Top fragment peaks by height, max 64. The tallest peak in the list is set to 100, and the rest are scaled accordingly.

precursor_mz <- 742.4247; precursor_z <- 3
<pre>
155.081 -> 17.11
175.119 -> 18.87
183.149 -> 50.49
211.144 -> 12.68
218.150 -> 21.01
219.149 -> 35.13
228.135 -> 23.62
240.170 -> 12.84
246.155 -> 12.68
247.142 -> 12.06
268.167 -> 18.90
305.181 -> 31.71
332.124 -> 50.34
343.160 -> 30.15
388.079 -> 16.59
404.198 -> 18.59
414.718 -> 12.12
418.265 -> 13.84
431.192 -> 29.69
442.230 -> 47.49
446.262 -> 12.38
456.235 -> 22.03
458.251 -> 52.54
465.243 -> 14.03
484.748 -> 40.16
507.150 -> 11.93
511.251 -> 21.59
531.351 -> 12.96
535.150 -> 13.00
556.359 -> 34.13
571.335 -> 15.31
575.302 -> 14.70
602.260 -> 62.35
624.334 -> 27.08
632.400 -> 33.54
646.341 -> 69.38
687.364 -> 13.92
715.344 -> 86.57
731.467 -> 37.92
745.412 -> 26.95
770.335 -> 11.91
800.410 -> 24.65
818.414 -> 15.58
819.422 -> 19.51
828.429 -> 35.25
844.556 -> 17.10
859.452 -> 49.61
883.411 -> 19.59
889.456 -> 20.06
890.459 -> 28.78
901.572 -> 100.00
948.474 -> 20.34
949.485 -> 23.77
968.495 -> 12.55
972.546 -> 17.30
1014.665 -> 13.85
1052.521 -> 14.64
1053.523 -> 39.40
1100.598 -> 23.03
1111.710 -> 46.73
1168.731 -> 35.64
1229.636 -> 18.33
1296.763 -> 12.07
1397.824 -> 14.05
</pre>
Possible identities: {"(cam)-IGDVC(cam)LITGAGPIGLVTLLSAK": 0.70}
Peak assignments: {"GP internal": 155.081, "PI-CO internal": 183.149, "PI internal": 211.144, "y2": 218.150, "b2": 228.135, "GPI internal": 268.167, "y3": 305.181, "b3": 343.160, "y4": 418.265, "b4": 442.230, "y5": 531.351, "y11++": 556.359, "b5": 602.260, "y6": 632.400, "b6": 715.344, "y7": 731.467, "b7": 828.429, "y8": 844.556, "y9": 901.572, "b9-H2O": 968.495, "y10": 1014.665, "y11": 1111.710, "y12": 1168.731, "y15": 1397.824}

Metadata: Sample: Psylliodes chrysocephalus. Experimental condition: material: whole body, adult females (pool of 4). Protease: trypsin. The mass spectrometer used was Q Exactive, with HCD as the fragmentation method.